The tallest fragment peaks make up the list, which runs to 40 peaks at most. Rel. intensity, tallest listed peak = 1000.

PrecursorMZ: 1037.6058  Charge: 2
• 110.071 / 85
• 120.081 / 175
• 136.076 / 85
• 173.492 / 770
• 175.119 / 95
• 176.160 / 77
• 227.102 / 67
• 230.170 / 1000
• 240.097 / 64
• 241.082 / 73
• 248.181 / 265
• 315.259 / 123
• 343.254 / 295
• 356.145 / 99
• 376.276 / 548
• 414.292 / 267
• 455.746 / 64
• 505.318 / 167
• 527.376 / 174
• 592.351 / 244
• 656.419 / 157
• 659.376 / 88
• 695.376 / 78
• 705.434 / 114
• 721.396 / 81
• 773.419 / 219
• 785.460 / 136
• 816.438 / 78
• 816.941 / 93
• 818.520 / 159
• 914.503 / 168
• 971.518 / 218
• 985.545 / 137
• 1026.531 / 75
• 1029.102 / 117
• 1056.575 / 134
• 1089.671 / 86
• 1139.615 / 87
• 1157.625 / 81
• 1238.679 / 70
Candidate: [+229.1629]-LALEEEAATVLISEK[+229.1629]
Estimated probability: 99%
Elemental formula: C87[13C]8H162N18[15N]2O30 | Calculated monoisotopic mass: 2073.1975 Da | Backbone bonds with an ion: 14 of 14 | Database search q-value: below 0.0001 | Order not fixed by the main ion series: none
Peak identities: 230.170: tag ion, 315.259: a1+, 343.254: b1+, 376.276: y1+, 414.292: b2+, 505.318: y2+, 527.376: b3+, 592.351: y3+, 656.419: b4+, 705.434: y4+, 785.460: b5+, 818.520: y5+, 914.503: b6+, 985.545: b7+, 1029.102: precursor-NH3++, 1056.575: b8+, 1089.671: y8+, 1139.615: b9-H2O+, 1157.625: b9+, 1238.679: b10-H2O+

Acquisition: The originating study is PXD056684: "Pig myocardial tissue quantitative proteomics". The sample was prepared from Sus scrofa domesticus. Conditions of this sample: strain: Large White; material: myocardial tissue. Digestion of the proteins employed trypsin. Measured on Orbitrap Fusion (HCD).